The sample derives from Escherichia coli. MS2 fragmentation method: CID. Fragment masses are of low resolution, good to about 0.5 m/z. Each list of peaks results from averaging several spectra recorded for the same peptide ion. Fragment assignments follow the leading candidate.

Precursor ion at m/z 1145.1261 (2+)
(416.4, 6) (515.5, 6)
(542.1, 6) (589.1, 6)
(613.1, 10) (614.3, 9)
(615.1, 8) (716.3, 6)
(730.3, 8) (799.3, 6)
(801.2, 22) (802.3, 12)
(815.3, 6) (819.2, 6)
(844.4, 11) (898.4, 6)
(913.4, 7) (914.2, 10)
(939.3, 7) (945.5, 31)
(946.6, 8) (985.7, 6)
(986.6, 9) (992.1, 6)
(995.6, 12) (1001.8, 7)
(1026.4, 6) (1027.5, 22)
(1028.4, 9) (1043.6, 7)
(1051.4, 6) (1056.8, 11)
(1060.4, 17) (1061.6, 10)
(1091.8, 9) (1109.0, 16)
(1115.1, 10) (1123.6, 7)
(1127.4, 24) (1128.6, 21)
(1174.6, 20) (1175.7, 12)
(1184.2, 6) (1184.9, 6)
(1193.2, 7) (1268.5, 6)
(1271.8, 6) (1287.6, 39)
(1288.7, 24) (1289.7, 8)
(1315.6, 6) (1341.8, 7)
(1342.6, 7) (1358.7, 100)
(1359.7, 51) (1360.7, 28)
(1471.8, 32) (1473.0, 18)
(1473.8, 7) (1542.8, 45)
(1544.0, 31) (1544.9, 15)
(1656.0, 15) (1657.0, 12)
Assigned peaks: {"416.4": "y3", "515.5": "y4", "844.4": "y7", "945.5": "y8", "1174.6": "y10", "1287.6": "y11", "1358.7": "y12", "1471.8": "y13", "1542.8": "y14", "1656.0": "y15", "995.6": "y18++", "1043.6": "y9-NH3", "1341.8": "y12-NH3", "986.6": "y18-H2O++", "730.3": "b7-NH3", "801.2": "b8-NH3", "913.4": "b9-H2O", "1060.4": "y9 or y19++", "802.3": "b8-NH3 13C", "946.6": "y8 13C", "1175.7": "y10 13C", "1288.7": "y11 13C", "1359.7": "y12 13C", "1473.0": "y13 13C", "1544.0": "y14 13C", "1657.0": "y15 13C"}
Best candidate: VAENGYIAIALNDTTEVVIKR
Chance of being right: 99%
Monoisotopic mass: 2288.2376 Da; Matched intensity: 61%; Bond coverage: 11 of 20; From protein: Sec translocon accessory complex subunit YajC (yajC, P0ADZ7)